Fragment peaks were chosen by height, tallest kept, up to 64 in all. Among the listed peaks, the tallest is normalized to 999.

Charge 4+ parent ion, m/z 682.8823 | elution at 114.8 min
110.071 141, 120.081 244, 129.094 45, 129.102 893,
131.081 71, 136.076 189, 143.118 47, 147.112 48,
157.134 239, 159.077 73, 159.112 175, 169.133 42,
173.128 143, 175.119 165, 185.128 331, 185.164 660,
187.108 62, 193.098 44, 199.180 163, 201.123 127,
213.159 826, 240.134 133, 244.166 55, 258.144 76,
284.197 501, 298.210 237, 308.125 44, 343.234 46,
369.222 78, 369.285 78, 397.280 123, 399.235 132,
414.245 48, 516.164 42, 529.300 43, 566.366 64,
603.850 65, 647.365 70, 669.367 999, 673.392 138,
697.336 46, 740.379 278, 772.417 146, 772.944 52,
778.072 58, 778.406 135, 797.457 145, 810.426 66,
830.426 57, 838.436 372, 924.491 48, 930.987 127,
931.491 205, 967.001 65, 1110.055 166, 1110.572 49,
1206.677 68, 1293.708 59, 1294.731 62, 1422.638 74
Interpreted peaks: {"175.119": "y1", "414.245": "y4", "669.367": "y7", "797.457": "y8", "399.235": "y8++", "1206.677": "y13", "603.850": "y13++", "1293.708": "y14", "647.365": "y14++", "930.987": "y19++", "1110.055": "y23++", "740.379": "y23+++", "778.072": "y24+++", "213.159": "b2", "284.197": "b3", "397.280": "b4", "810.426": "b16++", "772.417": "b24+++", "185.164": "a2", "369.285": "a4", "131.081": "int GT-CO", "157.134": "int LA-CO", "159.077": "int GT", "159.112": "int SV-CO", "173.128": "int VT-CO", "185.128": "int LA", "187.108": "int SV", "201.123": "int VT", "240.134": "int PAA", "298.210": "int LAL", "110.071": "imm(H)", "778.406": "y24+++ M+1", "931.491": "y19++ M+1"}
Call: VLALLGDSVTTDHISPAGAIKPGTPAAR, 90%
Mods: none | Error: +3.0 ppm | Intensity explained: 69% | Order not shown by the fragments: V1-L2, G6-V9, T10-I14, A17-I20, P22-T24, P25-A27

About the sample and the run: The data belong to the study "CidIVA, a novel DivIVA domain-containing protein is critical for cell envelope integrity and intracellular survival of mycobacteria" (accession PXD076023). The sample: organism: Mycobacterium smegmatis; material: cell lysate immunoprecipitate; treatment: anti-FLAG pull-down; time: 12 h growth. The digest was prepared with trypsin. Setup: orbitrap, HCD.